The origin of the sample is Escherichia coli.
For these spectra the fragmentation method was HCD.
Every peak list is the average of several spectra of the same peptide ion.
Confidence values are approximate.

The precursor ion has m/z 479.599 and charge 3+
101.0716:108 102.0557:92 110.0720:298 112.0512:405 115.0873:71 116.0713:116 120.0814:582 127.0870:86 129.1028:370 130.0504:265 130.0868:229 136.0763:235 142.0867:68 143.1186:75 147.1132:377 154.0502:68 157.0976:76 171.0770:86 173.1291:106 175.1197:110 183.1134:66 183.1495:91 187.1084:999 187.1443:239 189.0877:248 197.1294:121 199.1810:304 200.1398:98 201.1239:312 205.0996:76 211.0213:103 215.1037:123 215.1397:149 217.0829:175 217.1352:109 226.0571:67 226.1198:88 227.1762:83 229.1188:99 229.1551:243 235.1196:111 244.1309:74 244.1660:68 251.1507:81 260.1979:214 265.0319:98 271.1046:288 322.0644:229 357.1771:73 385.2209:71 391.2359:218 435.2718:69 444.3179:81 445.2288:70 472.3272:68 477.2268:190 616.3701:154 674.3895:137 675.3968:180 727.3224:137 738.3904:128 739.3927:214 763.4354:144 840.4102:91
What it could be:
1) LLKCSEFGDAIIK (99%)
Modified residues: none
Chemical formula: C65H109N15O19S
Matched intensity: 27%
Assigned peaks: 102.0557 -> E immonium, 120.0814 -> F immonium, 129.1028 -> y1-H2O, 130.0868 -> y1-NH3, 147.1132 -> y1, 187.1443 -> y3++, 199.1810 -> a2, 227.1762 -> b2, 260.1979 -> y2, 357.1771 -> int(GDAI), 444.3179 -> y4, 616.3701 -> y6, 763.4354 -> y7